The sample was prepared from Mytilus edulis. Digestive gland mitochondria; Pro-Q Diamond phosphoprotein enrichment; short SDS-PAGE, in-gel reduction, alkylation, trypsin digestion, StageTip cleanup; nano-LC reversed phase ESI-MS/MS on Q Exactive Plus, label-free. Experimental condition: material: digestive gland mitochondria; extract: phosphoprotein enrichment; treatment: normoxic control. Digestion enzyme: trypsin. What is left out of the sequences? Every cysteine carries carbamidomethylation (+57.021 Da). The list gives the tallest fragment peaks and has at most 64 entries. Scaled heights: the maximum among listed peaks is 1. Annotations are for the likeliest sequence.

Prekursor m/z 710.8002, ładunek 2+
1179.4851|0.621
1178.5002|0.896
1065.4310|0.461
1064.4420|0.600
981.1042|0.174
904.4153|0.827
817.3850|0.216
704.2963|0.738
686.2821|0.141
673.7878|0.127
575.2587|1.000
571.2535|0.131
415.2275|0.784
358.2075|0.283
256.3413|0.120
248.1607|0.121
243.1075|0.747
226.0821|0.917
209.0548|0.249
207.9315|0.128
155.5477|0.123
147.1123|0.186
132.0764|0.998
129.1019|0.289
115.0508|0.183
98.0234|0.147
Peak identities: 129.10 = y1-H2O, 147.11 = y1, 226.08 = b2-NH3, 243.11 = b2, 358.21 = y3, 415.23 = y4, 575.26 = y5, 704.30 = y6, 817.39 = y7, 904.42 = y8, 1064.44 = y9
Leading candidate: NQNCSLECGPNK
Confidence: 0.99
Other contenders: none in contention
Molecular formula: C54H89N19O22S2
Theoretical neutral mass: 1419.5871 Da
Mass error: -0.9 ppm
Intensity explained: 59%
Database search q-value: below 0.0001